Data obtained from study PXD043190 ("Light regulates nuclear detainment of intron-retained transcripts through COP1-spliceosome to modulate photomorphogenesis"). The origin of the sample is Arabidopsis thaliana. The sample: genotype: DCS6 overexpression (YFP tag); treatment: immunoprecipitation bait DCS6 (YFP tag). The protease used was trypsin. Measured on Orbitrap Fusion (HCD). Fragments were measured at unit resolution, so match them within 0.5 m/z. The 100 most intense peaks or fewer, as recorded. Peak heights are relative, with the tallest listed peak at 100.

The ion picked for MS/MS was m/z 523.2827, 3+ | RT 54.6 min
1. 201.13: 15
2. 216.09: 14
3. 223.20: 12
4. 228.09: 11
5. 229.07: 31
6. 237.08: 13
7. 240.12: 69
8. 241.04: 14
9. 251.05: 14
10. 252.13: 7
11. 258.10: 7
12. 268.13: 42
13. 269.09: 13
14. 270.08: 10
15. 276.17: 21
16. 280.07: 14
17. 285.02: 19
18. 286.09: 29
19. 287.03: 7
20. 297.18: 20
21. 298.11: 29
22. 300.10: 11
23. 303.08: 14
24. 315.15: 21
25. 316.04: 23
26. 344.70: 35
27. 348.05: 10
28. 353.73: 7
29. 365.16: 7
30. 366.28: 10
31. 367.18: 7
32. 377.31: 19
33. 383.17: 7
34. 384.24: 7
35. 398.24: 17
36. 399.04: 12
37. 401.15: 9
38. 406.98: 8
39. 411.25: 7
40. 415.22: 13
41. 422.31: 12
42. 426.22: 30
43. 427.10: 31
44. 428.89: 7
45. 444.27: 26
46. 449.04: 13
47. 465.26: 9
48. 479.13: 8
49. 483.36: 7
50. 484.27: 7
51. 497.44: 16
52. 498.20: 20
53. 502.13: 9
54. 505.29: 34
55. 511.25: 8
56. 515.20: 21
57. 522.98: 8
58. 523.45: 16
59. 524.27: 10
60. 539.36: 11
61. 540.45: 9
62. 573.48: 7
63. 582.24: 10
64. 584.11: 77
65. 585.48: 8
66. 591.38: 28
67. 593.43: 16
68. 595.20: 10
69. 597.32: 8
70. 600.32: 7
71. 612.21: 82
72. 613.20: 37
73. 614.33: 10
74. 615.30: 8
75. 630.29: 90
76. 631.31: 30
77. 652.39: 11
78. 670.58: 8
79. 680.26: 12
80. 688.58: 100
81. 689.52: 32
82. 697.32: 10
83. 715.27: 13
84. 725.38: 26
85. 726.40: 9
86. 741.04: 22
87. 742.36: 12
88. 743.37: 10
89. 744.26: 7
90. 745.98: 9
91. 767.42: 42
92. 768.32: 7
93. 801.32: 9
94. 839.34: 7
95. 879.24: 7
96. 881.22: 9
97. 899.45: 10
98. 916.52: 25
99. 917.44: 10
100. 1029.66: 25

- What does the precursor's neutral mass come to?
  1566.826 Da = 3 × (m/z − 1.00728).

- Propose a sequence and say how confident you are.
  SSQVHIDLPTLTEK - secure, 99%

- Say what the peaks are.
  [(688.58, "y6 or y12-H2O^2"), (584.11, "y10^2"), (767.42, "b7"), (344.70, "y6^2"), (591.38, "y5"), (916.52, "y8"), (1029.66, "y9"), (741.04, "y13^2"), (276.17, "y2"), (377.31, "y3"), (303.08, "b3"), (539.36, "b5"), (652.39, "b6"), (917.44, "y8+i"), (258.10, "y2-H2O"), (768.32, "b7+i")]

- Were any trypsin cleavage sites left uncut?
  Zero missed sites.

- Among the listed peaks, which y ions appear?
  y2, y3, y5, y6, y8, y9, y10 and y13.